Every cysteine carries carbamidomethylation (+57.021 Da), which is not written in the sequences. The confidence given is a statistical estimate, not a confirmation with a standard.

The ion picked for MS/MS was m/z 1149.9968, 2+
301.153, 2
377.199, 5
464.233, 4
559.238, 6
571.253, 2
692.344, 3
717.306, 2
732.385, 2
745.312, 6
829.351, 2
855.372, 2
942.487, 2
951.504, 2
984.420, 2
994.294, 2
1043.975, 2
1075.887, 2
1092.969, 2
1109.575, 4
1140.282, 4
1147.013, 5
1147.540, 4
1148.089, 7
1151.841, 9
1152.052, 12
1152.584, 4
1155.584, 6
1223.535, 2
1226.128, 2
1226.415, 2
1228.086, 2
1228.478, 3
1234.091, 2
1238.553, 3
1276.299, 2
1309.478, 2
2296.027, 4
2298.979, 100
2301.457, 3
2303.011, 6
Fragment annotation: 377.20 [y3 +ETK], 464.23 [y4 +S], 692.34 [y6 +DL], 1223.54 [y10], 1092.97 [y18^2], 301.15 [b3 +NSV], 559.24 [b5 +EE], 745.31 [b6 +W], 2298.98 [precursor]
Plausible peptides:
- NSVEEWTTEDWTEDLSETK | 90%
Mods: none; Calculated monoisotopic mass: 2297.9812 Da; Precursor mass error: -0.9 ppm; Share of listed intensity explained: 55%; Bond coverage: 8 of 18; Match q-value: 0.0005; Species: Mus musculus; Measured neutral mass: 2297.979 Da

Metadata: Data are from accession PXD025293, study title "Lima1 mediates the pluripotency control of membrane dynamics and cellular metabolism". The analysed material came from Mus musculus. Sample conditions: treatment: proximity-dependent biotinylation of Lima1 interactors; extract: anti-biotin antibody enrichment of biotinylated peptides. The digestion used trypsin. What were the spectra measured on? timsTOF Pro. The software merged each recognised isotope cluster into one peak at charge 1.